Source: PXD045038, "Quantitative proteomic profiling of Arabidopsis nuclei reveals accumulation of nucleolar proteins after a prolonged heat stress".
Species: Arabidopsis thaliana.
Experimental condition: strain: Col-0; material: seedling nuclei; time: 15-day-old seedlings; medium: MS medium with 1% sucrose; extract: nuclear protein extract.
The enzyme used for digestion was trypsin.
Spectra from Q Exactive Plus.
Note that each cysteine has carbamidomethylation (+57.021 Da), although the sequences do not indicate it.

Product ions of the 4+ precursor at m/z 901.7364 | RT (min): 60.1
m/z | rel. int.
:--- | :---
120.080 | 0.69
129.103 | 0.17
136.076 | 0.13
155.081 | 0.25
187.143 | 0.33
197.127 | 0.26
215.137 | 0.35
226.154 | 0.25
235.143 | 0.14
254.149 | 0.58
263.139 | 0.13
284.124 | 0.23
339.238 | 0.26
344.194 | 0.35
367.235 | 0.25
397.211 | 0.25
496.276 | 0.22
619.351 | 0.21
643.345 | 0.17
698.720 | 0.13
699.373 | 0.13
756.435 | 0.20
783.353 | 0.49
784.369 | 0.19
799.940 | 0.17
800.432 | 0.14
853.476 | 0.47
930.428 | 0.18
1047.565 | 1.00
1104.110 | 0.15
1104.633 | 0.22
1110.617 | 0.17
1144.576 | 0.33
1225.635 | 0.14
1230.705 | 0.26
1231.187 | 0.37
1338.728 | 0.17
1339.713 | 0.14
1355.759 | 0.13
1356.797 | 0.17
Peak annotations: imm(F) = 120.080, internal PG = 155.081, a2 = 187.143, b2-H2O = 197.127, b2 = 215.137, internal KP = 226.154, internal PGV = 254.149, internal PAD = 284.124, b3-H2O = 344.194, internal PGVI = 367.235, internal IPAD = 397.211, internal PADLV = 496.276, y5 = 619.351, internal PADLVF = 643.345, y18^3 = 698.720, b6-NH3 = 699.373, y13^2 = 799.940, y7 = 853.476, y18^2 = 1047.565, y19^2 = 1104.110, y9 = 1110.617, b10 = 1144.576, y10 = 1225.635, y22^2 = 1230.705, y11 = 1338.728
First choice: ITFPEKGNEQPGVIPADLVFIIDEKPHPVFTR - 0.90
Theoretical neutral mass: 3602.9137 Da
Explained intensity: 71%
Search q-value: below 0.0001
Precursor neutral mass: 3602.916 Da
Order taken from the database: I1-T2, F3-Q10, P11-V13, P15-V19, F20-I21, E24-K25, P26-H27, P28-R32